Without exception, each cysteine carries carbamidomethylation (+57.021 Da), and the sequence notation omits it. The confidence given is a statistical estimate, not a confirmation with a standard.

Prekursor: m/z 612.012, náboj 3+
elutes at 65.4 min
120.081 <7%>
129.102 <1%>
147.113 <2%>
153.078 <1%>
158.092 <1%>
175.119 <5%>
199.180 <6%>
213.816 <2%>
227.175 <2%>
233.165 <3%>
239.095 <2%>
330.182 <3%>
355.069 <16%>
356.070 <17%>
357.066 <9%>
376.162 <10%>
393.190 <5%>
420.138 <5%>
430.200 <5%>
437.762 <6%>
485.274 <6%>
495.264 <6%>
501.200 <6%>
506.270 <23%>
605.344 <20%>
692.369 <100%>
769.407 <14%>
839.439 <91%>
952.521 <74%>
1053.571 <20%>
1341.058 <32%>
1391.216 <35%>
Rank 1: IISNGVQGILFSVLW[+31.9898]R
Estimated confidence: 90%
Elemental formula: C85H136N22O23
Theoretical neutral mass: 1833.0149 Da
Share of listed intensity explained: 68%
Measured neutral mass: 1833.014 Da
Order not shown by the fragments: S3-G5, V6-G8
Ions assigned:
175.119,y1
393.190,y2
506.270,y3
605.344,y4
692.369,y5
839.439,y6
952.521,y7
227.175,b2
485.274,b5
769.407,b8
158.092,y1-NH3
376.162,y2-NH3
199.180,a2
120.081,immonium F

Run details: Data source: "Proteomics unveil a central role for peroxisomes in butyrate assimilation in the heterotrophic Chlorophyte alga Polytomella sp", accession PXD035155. Source organism: Polytomella sp. SAG 198.80. Conditions of this sample: strain: SAG 198.80; material: cells; medium: HBP medium with butyrate (1 gC/L); time: exponential growth phase. Peptides were generated by digestion with trypsin. MS/MS acquired on Q Exactive HF.